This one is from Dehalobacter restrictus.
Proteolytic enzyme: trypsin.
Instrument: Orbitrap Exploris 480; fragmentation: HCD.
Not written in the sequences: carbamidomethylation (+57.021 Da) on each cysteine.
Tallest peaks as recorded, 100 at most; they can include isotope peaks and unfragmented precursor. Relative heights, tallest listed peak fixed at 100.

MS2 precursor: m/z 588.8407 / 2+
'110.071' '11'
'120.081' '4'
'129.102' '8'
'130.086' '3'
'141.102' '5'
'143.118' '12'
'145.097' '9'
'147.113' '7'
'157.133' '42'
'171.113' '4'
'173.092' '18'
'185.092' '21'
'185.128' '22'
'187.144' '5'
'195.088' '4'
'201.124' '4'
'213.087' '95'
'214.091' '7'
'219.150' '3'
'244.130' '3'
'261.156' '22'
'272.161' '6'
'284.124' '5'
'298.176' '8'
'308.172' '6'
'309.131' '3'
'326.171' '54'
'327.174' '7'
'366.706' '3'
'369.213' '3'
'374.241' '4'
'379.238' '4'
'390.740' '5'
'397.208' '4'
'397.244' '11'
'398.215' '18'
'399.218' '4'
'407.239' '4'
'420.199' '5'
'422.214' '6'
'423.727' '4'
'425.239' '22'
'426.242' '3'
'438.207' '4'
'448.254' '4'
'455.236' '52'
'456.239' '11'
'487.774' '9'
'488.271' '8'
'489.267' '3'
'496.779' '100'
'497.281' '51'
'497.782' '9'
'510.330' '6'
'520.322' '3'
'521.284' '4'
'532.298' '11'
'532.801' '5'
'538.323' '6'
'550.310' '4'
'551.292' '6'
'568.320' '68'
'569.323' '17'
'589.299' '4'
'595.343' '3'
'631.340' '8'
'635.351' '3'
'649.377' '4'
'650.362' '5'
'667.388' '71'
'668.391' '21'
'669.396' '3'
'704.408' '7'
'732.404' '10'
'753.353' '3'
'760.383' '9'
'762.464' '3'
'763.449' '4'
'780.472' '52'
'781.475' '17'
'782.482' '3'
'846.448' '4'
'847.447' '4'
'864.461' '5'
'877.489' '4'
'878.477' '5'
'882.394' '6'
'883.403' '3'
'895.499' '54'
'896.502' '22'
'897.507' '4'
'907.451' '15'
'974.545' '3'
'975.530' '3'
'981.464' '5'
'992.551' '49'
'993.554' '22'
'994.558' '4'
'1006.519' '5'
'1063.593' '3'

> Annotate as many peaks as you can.
y1 +K 147.113 | y2 +N 261.156 | y3 +H 398.215 | y4 +G 455.236 | y5 +L 568.320 | y6 +V 667.388 | y7 +I 780.472 | y7(2+) 390.740 | y8 +D 895.499 | y8(2+) 448.254 | y9 +P 992.551 | y9(2+) 496.779 | y10 +A 1063.593 | y10(2+) 532.298 | b2 +LA 185.128 | b4 +PD 397.208 | y1-18 129.102 | y1-17 130.086 | y2-17 244.130 | y4-17 438.207 | y5-17 551.292 | y6-17 650.362 | y7-17 763.449 | y8-18 877.489 | y8-17 878.477 | y9-18 974.545 | y9-17 975.530 | y9-18(2+) 487.774 | a2 157.133 | a4 369.213 | internal LG-28 143.118 | internal LG 171.113 | internal PD-28 185.092 | internal GH 195.088 | internal PD 213.087 | internal APD 284.124 | internal LGH 308.172 | internal GHN 309.131 | internal PDI 326.171 | internal VLGH 407.239 | internal LGHN 422.214 | internal PDIV 425.239 | internal PDIVL 538.323 | internal PDIVLG 595.343 | immonium H 110.071 | internal PD iso1 214.091 | internal PDI iso1 327.174 | y3 iso1 399.218 | internal PDIV iso1 426.242 | y4 iso1 456.239 | y9(2+) iso1 497.281 | y9(2+) iso2 497.782 | y10(2+) iso1 532.801 | y5 iso1 569.323 | y6 iso1 668.391 | y6 iso2 669.396 | y7 iso1 781.475 | y7 iso2 782.482 | y8 iso1 896.502 | y8 iso2 897.507 | y9 iso1 993.554 | y9 iso2 994.558

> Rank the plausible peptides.
LAPDIVLGHNK 99%
Another precursor seems to contribute: TAVFEAADAGVK (2+, m/z 589.81): b2 173.092 | b3 272.161 | y4 374.241 | y5 489.267 | y7 631.340 | y8 760.383 | y9 907.451 | y10 1006.519